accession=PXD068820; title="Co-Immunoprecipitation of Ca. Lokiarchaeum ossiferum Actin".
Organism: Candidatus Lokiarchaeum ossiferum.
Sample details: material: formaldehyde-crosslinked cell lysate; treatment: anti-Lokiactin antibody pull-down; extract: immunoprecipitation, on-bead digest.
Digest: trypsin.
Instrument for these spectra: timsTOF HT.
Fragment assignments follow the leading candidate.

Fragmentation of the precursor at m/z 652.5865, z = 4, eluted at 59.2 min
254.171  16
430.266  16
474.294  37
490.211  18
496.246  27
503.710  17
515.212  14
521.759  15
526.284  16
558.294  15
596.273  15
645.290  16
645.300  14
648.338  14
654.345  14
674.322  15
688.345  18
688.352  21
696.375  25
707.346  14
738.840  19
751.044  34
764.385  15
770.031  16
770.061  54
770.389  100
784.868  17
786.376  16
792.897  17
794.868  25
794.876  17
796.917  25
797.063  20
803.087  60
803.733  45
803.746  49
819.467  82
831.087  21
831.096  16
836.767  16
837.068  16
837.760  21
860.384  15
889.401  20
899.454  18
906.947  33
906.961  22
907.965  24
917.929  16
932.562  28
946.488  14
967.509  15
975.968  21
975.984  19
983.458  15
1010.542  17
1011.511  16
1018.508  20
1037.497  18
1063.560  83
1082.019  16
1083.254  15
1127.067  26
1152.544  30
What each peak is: 474.29 is y(4)+, 819.47 is y(7)+, 932.56 is y(8)+, 792.90 is y(13)++, 906.96 is y(15)++, 688.35 is y(17)+++, 751.04 is y(19)+++, 770.06 is y(20)+++, 803.09 is y(21)+++, 836.77 is y(22)+++, 674.32 is b(18)+++, 648.34 is prec-NH3++++, 770.39 is y(20)+++ isotope
Sequences that fit:
- VTVGSTLHPMVDDHWITMIEVVK: 99%
Modifications: none | Chemical formula: C117H187N29O34S2 | Monoisotopic mass: 2606.3237 Da | Error: -2.6 ppm | Explained intensity: 32% | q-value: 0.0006